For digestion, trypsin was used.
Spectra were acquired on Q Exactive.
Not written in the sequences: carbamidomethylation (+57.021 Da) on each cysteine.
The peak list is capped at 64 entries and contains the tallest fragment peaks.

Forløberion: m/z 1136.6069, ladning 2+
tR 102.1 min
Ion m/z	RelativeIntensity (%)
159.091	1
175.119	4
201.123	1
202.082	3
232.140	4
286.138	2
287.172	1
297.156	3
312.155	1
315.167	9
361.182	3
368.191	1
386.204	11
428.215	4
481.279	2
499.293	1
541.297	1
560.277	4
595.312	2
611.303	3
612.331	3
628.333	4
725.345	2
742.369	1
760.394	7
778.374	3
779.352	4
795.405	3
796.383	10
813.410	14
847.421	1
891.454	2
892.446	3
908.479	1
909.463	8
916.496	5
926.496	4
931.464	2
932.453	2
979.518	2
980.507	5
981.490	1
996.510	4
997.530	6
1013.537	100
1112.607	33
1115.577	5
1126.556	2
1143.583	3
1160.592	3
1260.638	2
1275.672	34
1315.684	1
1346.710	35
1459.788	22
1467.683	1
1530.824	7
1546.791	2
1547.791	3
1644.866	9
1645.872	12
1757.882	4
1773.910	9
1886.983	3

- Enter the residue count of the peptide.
  22 residues long.

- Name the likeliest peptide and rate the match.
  {"NSLALENALAYVPGVTVAQGER": "probable"}

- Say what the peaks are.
  y10: 1013.537
y13: 1346.710
y12: 1275.672
y11: 1112.607
y14: 1459.788
b8: 813.410
y16 isotope: 1645.872
b4: 386.204
b8-17: 796.383
y17: 1773.910
b3: 315.167
y16: 1644.866
b9-17: 909.463
y7: 760.394
y15: 1530.824
b10: 997.530
b10-17: 980.507
b6: 628.333
b9: 926.496
y5: 560.277
y1: 175.119
int. ALEN: 428.215
y10-17: 996.510
b8-18: 795.405
y18: 1886.983
b2: 202.082
b6-17: 611.303
b11: 1160.592
y3: 361.182
b3-18: 297.156
b5-18: 481.279
y19^2+: 979.518
b7-17: 725.345
b7: 742.369
a3: 287.172
int. SL: 201.123
b4-18: 368.191
b9-18: 908.479
b5: 499.293

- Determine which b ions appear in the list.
  b2, b3, b4, b5, b6, b7, b8, b9, b10 and b11.

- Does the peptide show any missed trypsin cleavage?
  No site was missed.

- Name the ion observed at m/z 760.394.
  You are looking at y7 at m/z 760.394, which corresponds to the last 7 residues (TVAQGER), charge 1+.

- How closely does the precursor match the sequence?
  Against the calculated m/z of 1136.6002, the error is +5.9 ppm.